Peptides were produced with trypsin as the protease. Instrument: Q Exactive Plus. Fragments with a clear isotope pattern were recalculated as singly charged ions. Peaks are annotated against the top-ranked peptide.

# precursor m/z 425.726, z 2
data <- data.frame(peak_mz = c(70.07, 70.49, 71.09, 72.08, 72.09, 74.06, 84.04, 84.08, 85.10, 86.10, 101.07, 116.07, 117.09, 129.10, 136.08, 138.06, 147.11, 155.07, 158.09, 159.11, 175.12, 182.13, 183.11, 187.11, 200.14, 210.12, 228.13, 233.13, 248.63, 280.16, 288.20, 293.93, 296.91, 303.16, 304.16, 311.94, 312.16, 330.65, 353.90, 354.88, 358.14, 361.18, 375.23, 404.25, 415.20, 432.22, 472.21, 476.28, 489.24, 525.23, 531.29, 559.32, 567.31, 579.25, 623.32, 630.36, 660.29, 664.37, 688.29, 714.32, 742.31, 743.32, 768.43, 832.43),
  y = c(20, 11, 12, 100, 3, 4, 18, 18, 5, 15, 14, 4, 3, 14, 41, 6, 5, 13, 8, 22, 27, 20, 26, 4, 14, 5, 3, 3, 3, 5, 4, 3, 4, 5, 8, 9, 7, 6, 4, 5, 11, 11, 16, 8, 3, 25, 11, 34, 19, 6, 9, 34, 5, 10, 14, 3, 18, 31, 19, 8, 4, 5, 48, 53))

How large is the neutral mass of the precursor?
849.437 Da. Working: subtract the proton mass 1.00728 from the m/z, then multiply by 2.

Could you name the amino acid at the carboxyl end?
Arginine (R).

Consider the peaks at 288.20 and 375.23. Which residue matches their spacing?
Observed difference: 87.03. Matching residue: serine (S). Residue mass: 87.03.

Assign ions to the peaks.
{"175.12": "y1", "288.20": "y2", "375.23": "y3", "476.28": "y4", "623.32": "y5", "312.16": "y5++", "228.13": "b2", "158.09": "y1-NH3", "559.32": "y5-CH4SO", "280.16": "y5-CH4SO++", "303.16": "y5-H2O++", "210.12": "b2-H2O", "358.14": "b3-NH3", "101.07": "a1", "200.14": "a2", "72.08": "immonium V", "74.06": "immonium T", "84.04": "immonium Q-NH3", "86.10": "immonium L/I"}

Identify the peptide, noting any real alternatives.
QVM[Oxidation]TSLR
ID confidence: 0.99